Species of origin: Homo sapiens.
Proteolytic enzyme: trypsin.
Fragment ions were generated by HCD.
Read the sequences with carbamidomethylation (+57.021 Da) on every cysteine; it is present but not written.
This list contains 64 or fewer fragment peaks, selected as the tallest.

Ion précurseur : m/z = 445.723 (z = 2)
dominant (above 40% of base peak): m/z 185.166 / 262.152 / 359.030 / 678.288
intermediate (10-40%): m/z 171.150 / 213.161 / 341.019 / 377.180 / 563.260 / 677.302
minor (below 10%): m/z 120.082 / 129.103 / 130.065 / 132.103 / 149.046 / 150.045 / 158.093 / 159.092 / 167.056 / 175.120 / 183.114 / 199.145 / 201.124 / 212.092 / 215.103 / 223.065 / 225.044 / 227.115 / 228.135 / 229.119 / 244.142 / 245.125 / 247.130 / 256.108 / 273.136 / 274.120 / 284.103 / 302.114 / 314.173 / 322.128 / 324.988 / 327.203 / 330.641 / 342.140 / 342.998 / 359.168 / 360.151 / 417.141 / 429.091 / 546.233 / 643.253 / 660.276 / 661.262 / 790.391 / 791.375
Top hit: VLN(deam)WDSR, near certain, 99%
Molecular formula: C39H59N11O13
Backbone bonds with an ion: 6 of 6
Protein match: Ras-related protein Rab-32 (RAB32, Q13637)
Organism: Homo sapiens
Measured neutral mass: 889.431 Da
Ions assigned: 175.12 = y1; 262.15 = y2; 377.18 = y3; 563.26 = y4; 678.29 = y5; 791.38 = y6; 213.16 = b2; 158.09 = y1-17; 244.14 = y2-18; 245.13 = y2-17; 359.17 = y3-18; 360.15 = y3-17; 546.23 = y4-17; 660.28 = y5-18; 661.26 = y5-17; 330.64 = y5-18^2; 185.17 = a2; 201.12 = int LN(deam)-28; 229.12 = int LN(deam); 274.12 = int N(deam)W-28; 302.11 = int N(deam)W; 417.14 = int N(deam)WD; 159.09 = imm. W